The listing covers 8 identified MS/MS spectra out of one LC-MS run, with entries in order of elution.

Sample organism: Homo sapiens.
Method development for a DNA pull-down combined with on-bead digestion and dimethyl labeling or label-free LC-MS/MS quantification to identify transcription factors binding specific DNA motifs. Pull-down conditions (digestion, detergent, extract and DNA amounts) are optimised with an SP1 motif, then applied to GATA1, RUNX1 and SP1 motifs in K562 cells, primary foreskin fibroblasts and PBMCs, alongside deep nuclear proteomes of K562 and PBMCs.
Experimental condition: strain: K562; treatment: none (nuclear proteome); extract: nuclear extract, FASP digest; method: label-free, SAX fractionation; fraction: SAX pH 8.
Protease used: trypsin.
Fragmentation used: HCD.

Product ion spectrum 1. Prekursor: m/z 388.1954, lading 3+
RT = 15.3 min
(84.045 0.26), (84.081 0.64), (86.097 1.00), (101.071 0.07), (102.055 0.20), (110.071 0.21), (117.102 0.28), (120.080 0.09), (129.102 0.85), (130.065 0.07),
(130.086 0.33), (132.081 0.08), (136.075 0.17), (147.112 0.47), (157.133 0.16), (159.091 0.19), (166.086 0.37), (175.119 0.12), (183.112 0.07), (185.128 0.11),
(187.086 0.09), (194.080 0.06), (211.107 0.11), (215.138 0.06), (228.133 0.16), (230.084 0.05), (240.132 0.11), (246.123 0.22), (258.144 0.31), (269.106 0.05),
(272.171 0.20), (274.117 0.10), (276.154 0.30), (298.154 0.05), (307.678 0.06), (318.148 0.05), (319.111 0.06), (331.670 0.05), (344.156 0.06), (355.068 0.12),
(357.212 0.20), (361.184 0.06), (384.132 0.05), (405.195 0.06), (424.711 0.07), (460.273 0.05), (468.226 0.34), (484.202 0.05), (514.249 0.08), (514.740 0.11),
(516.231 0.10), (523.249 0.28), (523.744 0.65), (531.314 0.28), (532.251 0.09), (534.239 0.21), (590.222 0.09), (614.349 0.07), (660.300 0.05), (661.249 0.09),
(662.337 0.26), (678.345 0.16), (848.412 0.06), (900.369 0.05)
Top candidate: VQSWKEEEK (prob. 99%)
Chemical formula: C51H79N13O18
Cleavages seen: 8 of 8
Fragment ions: 84.045 imm. E-H2O | 84.081 imm. K-NH3 | 101.071 imm. Q | 102.055 imm. E | 129.102 y1-H2O | 130.086 y1-NH3 | 147.112 y1 | 159.091 imm. W | 211.107 b2-NH3 | 228.133 b2 | 258.144 y2-H2O | 276.154 y2 | 331.670 y5++ | 405.195 y3 | 424.711 y6++ | 468.226 y7++ | 516.231 y4-H2O | 523.249 y8-H2O++ | 523.744 y8-NH3++ | 532.251 y8++ | 534.239 y4 | 662.337 y5 | 848.412 y6

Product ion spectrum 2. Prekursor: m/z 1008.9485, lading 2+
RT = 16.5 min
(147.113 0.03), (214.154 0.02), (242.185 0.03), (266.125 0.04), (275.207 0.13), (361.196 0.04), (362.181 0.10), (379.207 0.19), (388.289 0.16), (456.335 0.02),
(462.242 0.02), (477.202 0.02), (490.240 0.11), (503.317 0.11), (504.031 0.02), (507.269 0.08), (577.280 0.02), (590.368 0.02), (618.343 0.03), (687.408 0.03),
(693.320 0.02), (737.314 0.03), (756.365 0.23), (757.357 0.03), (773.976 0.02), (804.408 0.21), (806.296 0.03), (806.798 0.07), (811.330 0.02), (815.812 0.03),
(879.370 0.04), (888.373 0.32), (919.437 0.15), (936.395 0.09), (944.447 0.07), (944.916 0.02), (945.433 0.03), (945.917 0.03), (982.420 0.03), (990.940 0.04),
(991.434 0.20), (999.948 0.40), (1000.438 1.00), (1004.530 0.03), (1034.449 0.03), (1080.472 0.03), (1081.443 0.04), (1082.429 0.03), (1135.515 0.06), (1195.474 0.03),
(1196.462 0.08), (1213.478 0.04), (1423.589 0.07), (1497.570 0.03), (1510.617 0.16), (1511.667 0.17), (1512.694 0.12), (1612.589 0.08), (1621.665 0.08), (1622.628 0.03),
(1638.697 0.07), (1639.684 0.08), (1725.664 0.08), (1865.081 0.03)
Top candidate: QLHQSC(+57.02)QTDDGEDDLKK (prob. 99%)
Chemical formula: C80H129N25O34S
Cleavages seen: 14 of 16
Fragment ions: 147.113 y1 | 214.154 a2 | 242.185 int LK | 266.125 int HQ | 275.207 y2 | 361.196 b3-H2O | 362.181 b3-NH3 | 379.207 b3 | 388.289 y3 | 490.240 b4-NH3 | 503.317 y4 | 507.269 b4 | 577.280 b5-NH3 | 618.343 y5 | 737.314 b6-NH3 | 804.408 y7 | 806.296 b14-H2O++ | 806.798 b14-NH3++ | 811.330 y14-NH3++ | 879.370 y15-H2O++ | 888.373 y15++ | 919.437 y8 | 936.395 y16-NH3++ | 944.916 y16++ | 999.948 parent-H2O++ | 1000.438 parent-NH3++ | 1034.449 y9 | 1080.472 b9-H2O | 1081.443 b9-NH3 | 1135.515 y10 | 1195.474 b10-H2O | 1196.462 b10-NH3 | 1213.478 b10 | 1423.589 y12 | 1497.570 b13-NH3 | 1510.617 y13 | 1612.589 b14-NH3 | 1621.665 y14-NH3 | 1638.697 y14 | 1725.664 b15-NH3

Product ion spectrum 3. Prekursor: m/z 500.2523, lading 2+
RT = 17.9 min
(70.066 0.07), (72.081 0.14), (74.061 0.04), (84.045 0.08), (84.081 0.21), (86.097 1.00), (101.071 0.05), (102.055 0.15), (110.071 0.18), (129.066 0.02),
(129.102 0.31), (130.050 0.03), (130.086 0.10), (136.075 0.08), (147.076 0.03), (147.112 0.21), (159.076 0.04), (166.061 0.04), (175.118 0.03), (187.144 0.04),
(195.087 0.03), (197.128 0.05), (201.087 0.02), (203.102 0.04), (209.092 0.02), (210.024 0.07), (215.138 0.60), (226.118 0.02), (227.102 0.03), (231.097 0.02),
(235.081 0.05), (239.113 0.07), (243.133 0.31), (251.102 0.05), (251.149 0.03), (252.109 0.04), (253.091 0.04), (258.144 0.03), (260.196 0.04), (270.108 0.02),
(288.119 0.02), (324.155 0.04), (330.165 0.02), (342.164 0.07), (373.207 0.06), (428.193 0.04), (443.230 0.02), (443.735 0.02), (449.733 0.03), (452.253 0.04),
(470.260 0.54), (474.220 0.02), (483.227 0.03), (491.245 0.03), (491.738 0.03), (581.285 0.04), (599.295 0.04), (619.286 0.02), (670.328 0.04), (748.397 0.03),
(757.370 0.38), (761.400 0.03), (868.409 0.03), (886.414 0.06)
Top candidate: LESAEPPEK (prob. 99%)
Chemical formula: C43H70N10O17
Cleavages seen: 6 of 8
Fragment ions: 70.066 imm. P | 84.045 imm. E-H2O | 84.081 imm. K-NH3 | 86.097 imm. L/I | 102.055 imm. E | 129.102 y1-H2O | 130.086 y1-NH3 | 147.112 y1 | 159.076 int SA | 201.087 int AE | 209.092 int EP-H2O | 215.138 a2 | 227.102 int EP | 243.133 b2 | 258.144 y2-H2O | 270.108 int ESA-H2O | 288.119 int ESA | 324.155 int EPP | 330.165 b3 | 373.207 y3 | 452.253 y4-H2O | 470.260 y4 | 491.245 parent-H2O++ | 491.738 parent-NH3++ | 581.285 y5-H2O | 757.370 y7 | 868.409 y8-H2O | 886.414 y8

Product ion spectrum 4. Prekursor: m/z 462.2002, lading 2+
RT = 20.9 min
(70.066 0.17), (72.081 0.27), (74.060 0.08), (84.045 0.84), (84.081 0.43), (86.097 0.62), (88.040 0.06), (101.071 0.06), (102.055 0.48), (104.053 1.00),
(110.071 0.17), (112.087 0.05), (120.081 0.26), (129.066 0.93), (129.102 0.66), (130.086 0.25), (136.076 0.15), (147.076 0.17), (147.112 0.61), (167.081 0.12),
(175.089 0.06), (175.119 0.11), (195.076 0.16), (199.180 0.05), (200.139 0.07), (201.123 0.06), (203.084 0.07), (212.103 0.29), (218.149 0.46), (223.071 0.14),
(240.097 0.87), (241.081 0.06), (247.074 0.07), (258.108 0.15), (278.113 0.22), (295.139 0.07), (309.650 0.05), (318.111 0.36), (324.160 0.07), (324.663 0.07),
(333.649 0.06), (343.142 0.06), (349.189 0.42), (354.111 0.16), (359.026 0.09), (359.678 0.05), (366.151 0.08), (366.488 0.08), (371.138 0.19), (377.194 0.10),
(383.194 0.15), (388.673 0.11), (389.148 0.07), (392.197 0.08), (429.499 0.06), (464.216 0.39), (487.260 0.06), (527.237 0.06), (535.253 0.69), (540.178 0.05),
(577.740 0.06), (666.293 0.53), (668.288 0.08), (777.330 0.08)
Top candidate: EQMADMAK (prob. 99%)
Chemical formula: C36H62N10O14S2
Cleavages seen: 6 of 7
Fragment ions: 84.045 imm. E-H2O | 84.081 imm. K-NH3 | 88.040 imm. D | 101.071 imm. Q | 102.055 a1 | 104.053 imm. M | 129.102 y1-H2O | 130.086 y1-NH3 | 147.112 y1 | 175.089 int MA-CO | 200.139 y2-H2O | 201.123 y2-NH3 | 203.084 int MA | 218.149 y2 | 240.097 b2-H2O | 241.081 b2-NH3 | 247.074 int DM | 258.108 b2 | 318.111 int MAD | 333.649 y6++ | 349.189 y3 | 371.138 b3-H2O | 388.673 y7-H2O++ | 389.148 b3 | 464.216 y4 | 535.253 y5 | 666.293 y6 | 777.330 y7-NH3

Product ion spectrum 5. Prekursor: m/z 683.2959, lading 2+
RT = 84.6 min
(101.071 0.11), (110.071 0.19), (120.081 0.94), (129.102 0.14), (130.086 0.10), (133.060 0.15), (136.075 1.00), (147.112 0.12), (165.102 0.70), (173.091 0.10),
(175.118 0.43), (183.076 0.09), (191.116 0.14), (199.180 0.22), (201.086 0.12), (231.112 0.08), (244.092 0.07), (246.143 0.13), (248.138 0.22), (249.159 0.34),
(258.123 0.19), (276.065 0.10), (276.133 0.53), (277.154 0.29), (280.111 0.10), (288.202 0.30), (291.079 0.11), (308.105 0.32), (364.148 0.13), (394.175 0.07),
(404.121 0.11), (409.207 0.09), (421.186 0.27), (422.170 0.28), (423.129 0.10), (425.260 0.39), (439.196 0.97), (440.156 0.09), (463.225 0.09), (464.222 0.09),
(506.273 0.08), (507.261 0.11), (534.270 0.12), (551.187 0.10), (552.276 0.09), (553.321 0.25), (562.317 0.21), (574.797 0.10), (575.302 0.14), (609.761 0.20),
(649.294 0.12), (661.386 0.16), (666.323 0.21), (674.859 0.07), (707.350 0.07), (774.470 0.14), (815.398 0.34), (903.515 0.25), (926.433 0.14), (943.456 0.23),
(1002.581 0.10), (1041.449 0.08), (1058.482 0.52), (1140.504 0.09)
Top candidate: FC(+57.02)DQMMQHLR (prob. 99%)
Chemical formula: C56H88N18O16S3
Cleavages seen: 8 of 9
Fragment ions: 101.071 imm. Q | 110.071 imm. H | 120.081 imm. F | 175.118 y1 | 280.111 a2 | 288.202 y2 | 308.105 b2 | 404.121 int C(+57.02)DQ | 423.129 b3 | 425.260 y3 | 551.187 b4 | 553.321 y4 | 609.761 y9++ | 815.398 y6 | 926.433 y7-NH3 | 943.456 y7 | 1041.449 y8-NH3 | 1058.482 y8

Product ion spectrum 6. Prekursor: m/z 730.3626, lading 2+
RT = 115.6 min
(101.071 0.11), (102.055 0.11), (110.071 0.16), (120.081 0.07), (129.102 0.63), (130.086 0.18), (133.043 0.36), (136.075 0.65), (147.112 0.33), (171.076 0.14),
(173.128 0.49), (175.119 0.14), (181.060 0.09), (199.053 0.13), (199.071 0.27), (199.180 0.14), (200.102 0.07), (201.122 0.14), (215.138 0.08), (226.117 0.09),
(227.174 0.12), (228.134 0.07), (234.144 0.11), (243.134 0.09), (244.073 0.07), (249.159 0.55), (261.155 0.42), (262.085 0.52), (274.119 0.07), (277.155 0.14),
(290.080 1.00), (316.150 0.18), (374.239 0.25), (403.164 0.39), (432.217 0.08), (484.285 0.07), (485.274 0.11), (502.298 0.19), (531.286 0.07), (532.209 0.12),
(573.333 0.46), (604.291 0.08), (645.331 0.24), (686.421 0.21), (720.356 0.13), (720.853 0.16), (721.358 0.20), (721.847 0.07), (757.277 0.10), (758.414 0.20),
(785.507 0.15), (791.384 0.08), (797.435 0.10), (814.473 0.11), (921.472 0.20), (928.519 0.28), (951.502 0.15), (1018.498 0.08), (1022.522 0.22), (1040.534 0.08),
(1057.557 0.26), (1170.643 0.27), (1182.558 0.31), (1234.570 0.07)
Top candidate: C(+57.02)ELENQIAQLNK (prob. 99%)
Chemical formula: C60H102N18O22S
Cleavages seen: 10 of 11
Fragment ions: 101.071 imm. Q | 102.055 imm. E | 129.102 y1-H2O | 130.086 y1-NH3 | 133.043 a1 | 147.112 y1 | 200.102 int AQ | 215.138 int EL-CO | 228.134 int LN | 243.134 int EL | 261.155 y2 | 262.085 a2 | 290.080 b2 | 374.239 y3 | 403.164 b3 | 484.285 y4-H2O | 485.274 y4-NH3 | 502.298 y4 | 532.209 b4 | 573.333 y5 | 686.421 y6 | 721.358 parent-H2O++ | 721.847 parent-NH3++ | 757.277 b6-NH3 | 814.473 y7 | 928.519 y8 | 1040.534 y9-NH3 | 1057.557 y9 | 1170.643 y10
Probable second peptide in the scan: YIC(+57.02)TYINVQER (2+, m/z 729.86): 175.119 y1 | 277.155 b2 | 432.217 y3 | 531.286 y4 | 645.331 y5 | 758.414 y6 | 921.472 y7 | 1022.522 y8 | 1182.558 y9

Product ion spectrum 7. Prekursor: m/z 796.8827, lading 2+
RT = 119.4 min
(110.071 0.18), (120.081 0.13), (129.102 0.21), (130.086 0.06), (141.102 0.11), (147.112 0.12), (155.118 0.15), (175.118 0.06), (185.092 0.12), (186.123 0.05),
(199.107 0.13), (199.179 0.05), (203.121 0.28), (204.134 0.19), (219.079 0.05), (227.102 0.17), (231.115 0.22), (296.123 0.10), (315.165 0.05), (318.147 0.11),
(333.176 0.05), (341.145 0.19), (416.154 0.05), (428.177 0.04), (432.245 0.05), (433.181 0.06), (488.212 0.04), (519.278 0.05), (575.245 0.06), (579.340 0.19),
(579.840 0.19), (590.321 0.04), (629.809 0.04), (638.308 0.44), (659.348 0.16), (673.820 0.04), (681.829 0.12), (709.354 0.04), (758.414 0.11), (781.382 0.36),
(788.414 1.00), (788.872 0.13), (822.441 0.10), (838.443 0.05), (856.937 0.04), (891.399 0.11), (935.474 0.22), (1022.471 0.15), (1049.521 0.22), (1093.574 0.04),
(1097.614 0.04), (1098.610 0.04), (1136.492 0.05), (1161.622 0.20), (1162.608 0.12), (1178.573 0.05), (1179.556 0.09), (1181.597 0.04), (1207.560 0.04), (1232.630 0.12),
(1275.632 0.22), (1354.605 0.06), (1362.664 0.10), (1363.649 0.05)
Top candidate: VMSPENFPTASVEGK (prob. 99%)
Chemical formula: C69H109N17O24S
Cleavages seen: 12 of 14
Fragment ions: 120.081 imm. F | 129.102 y1-H2O | 130.086 y1-NH3 | 147.112 y1 | 185.092 int SP | 186.123 y2-H2O | 199.107 int PT | 203.121 a2 | 204.134 y2 | 219.079 int MS | 227.102 int PE | 231.115 b2 | 315.165 y3-H2O | 318.147 b3 | 333.176 y3 | 341.145 int PEN | 428.177 int SPEN | 432.245 y4 | 488.212 int PENF | 519.278 y5 | 590.321 y6 | 629.809 y12-NH3++ | 638.308 y12++ | 681.829 y13++ | 788.414 y8 | 935.474 y9 | 1049.521 y10 | 1178.573 y11 | 1275.632 y12 | 1362.664 y13

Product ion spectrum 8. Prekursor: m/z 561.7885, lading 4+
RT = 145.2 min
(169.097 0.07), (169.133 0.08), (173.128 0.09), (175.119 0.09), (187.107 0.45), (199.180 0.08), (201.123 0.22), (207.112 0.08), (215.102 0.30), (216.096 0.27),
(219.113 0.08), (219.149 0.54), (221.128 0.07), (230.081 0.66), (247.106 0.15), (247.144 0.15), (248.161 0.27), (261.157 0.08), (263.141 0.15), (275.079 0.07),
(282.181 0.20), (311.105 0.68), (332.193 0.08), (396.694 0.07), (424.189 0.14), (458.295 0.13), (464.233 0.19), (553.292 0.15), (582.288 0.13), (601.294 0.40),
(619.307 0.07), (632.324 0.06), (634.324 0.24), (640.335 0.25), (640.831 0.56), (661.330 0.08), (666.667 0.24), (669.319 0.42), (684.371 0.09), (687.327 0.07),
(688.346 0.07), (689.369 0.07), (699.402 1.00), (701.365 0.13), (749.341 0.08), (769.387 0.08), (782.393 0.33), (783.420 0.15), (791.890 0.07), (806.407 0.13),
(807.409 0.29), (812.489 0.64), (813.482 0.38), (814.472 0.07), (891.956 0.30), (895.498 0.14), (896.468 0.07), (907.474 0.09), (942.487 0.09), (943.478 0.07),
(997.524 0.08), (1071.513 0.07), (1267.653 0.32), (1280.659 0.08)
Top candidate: VFSQNC(+57.02)IKPVEEIVHSETK (prob. 90%)
Chemical formula: C98H158N26O32S
Cleavages seen: 7 of 18
Fragment ions: 219.149 a2 | 247.144 b2 | 248.161 y2 | 464.233 y4 | 601.294 y5 | 634.324 y11++ | 666.667 y17+++ | 689.369 y12-H2O++ | 891.956 y15++ | 942.487 y8 | 1267.653 y11